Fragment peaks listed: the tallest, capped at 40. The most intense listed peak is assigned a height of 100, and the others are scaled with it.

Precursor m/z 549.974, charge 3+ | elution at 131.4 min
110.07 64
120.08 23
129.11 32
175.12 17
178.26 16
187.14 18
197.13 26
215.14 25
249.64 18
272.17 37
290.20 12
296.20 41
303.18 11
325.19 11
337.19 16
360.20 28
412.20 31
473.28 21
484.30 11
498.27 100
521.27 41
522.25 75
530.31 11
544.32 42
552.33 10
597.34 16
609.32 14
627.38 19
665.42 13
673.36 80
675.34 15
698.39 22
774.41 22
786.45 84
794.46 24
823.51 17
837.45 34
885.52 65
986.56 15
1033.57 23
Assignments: 175.12 [y1 +R], 272.17 [y2 +P], 498.27 [y4 +PE], 249.64 [y4²⁺], 597.34 [y5 +V], 698.39 [y6 +T], 197.13 [b2 +VP], 837.45 [b8], 1033.57 [b10-H2O], 325.19 [int PLN]
Call: VPLNQVAN[Deamidated]ITVPEPR, tentative; else VPLN[Deamidated]QVANITVPEPR, speculative; else VPLNQ[Deamidated]VANITVPEPR, speculative
Source protein: Ribosome-recycling factor (frr, Q2K8Y4)
Taxon: Rhizobium etli

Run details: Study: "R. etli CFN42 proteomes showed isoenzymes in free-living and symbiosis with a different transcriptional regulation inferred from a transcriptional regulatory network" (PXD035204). The material is from Rhizobium etli CFN 42. Sample details: strain: CFN42; material: free-living cells; setting: free-living culture; time: 6 h growth; medium: minimal medium with ammonium chloride and succinate. The digest was prepared with trypsin. Fragmentation by HCD; spectra measured on LTQ.